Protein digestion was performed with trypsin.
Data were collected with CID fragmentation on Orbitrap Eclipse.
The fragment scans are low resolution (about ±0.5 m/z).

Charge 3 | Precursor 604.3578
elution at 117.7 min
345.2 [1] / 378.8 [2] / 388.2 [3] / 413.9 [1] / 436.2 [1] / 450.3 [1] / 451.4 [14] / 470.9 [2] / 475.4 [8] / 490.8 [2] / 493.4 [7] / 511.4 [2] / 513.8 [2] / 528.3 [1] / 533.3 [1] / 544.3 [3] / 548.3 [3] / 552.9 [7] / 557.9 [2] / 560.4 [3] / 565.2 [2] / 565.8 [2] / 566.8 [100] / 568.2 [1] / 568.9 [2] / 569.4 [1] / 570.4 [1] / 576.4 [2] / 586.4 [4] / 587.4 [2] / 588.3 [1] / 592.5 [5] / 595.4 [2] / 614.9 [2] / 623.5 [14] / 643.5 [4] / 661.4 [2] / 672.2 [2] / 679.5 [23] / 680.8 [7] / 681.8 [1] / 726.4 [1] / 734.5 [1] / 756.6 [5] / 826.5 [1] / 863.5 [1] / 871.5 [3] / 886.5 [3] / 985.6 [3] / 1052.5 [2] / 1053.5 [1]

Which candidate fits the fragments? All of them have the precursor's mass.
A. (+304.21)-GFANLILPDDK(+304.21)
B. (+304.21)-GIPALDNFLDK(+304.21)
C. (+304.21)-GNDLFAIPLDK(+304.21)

B ((+304.21)-GIPALDNFLDK(+304.21)).

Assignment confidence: 99%
Fragment matches: y1 at 451.4; b2 at 475.4; b7++ at 493.4; y2-H2O at 548.3; b8-H2O++ at 557.9; b8++ at 566.8; b9++ at 623.5; b4 at 643.5; y3-H2O at 661.4; y3 at 679.5; b5 at 756.6; b6 at 871.5; b7 at 985.6